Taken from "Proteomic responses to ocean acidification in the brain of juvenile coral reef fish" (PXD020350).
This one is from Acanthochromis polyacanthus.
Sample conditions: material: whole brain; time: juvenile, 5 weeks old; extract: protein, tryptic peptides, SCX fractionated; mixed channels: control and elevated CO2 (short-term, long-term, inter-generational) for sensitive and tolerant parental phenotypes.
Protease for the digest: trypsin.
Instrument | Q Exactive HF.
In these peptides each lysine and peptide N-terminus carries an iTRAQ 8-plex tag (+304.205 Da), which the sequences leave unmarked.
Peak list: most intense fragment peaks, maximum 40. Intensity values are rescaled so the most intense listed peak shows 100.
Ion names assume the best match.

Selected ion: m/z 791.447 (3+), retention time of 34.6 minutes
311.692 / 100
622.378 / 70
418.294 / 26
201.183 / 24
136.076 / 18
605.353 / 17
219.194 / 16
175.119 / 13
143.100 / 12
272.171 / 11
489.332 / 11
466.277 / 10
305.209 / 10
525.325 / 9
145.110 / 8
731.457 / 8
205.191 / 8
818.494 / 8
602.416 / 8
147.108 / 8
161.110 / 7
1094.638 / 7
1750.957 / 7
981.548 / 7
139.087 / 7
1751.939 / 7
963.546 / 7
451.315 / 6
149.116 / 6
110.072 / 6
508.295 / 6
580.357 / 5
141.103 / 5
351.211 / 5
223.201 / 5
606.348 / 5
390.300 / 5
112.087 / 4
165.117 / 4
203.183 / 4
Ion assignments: imm. R-NH3 (112.087), imm. Y (136.076), y1 (175.119), y2 (272.171), y5^2 (311.692), int(PPR) (351.211), a1 (390.300), b1 (418.294), b2 (489.332), y4-NH3 (508.295), y4 (525.325), b3 (602.416), y5-NH3 (605.353), y5 (622.378), b4 (731.457), b5 (818.494), b6-H2O (963.546), b6 (981.548), b7 (1094.638), b13 (1750.957)
Suggested sequence: LALESYLTALQQDPPRPR
Probability: 0.99
Runners-up: none found
Modifications: only the fixed ones
Formula: C99[13C]7H174N29[15N]O31
Intensity explained: 68%
Backbone bonds with an ion: 11 of 17
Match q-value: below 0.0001
Observed mass: 2371.319 Da